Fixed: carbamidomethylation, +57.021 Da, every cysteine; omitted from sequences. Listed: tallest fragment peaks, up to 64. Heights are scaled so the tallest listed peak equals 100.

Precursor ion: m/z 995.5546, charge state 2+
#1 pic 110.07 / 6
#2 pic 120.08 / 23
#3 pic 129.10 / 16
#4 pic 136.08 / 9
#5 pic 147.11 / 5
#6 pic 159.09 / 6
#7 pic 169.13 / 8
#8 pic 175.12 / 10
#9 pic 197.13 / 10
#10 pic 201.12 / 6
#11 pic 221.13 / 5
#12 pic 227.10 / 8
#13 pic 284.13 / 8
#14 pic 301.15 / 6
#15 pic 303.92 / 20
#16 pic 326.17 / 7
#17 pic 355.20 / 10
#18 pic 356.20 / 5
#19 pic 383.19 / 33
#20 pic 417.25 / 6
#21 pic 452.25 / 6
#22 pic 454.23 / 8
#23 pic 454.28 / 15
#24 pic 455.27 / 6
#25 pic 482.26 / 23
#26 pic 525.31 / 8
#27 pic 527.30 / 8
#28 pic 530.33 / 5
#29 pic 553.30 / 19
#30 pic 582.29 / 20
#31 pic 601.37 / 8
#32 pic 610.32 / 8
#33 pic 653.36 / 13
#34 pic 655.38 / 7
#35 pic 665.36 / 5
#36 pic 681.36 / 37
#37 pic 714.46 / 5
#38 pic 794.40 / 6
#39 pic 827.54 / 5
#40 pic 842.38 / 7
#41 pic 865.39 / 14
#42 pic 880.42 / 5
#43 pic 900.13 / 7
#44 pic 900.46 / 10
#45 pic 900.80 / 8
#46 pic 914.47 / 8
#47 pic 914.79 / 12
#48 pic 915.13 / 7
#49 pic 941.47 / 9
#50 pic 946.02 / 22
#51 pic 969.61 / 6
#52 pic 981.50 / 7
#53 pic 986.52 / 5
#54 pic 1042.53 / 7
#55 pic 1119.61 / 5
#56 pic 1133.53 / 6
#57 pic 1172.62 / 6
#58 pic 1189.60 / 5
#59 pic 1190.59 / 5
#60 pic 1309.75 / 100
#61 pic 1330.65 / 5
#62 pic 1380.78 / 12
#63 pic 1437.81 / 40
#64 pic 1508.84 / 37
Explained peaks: [(175.12, "y1"), (417.25, "y3"), (530.33, "y4"), (601.37, "y5"), (714.46, "y6"), (827.54, "y7"), (969.61, "y9"), (1309.75, "y12"), (655.38, "y12^2"), (1380.78, "y13"), (1437.81, "y14"), (1508.84, "y15"), (946.02, "y19^2"), (197.13, "b2"), (326.17, "b3"), (383.19, "b4"), (482.26, "b5"), (553.30, "b6"), (610.32, "b7"), (681.36, "b8"), (169.13, "a2"), (355.20, "a4"), (525.31, "a6"), (653.36, "a8"), (227.10, "int PE"), (284.13, "int PEG")]
Candidate sequences:
- VPEGVAGAPNEAALLALIER [0.99]
Mods: none | Calculated mass: 1989.0895 Da | Intensity explained: 59% | Cleavages seen: 15 of 19 | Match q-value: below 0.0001 | Neutral mass: 1989.095 Da | Residues the ladder does not order: P9-E11, I18-E19
Probably mixed in: KKPDLADGSNPDGDLLQEHWLVNDMFTFENVGFTK, charge 4, m/z 995.23; its peaks: y1 147.11, y4 452.25, y6 665.36, y7 794.40, y8 941.47, y9 1042.53

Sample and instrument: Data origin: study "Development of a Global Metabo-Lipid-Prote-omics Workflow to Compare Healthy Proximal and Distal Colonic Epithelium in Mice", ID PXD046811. Organism of origin: Mus musculus. Conditions of this sample: genotype: wild type; health: healthy. The protease here was trypsin. Tandem mass spectra were obtained on Q Exactive HF-X by means of HCD fragmentation.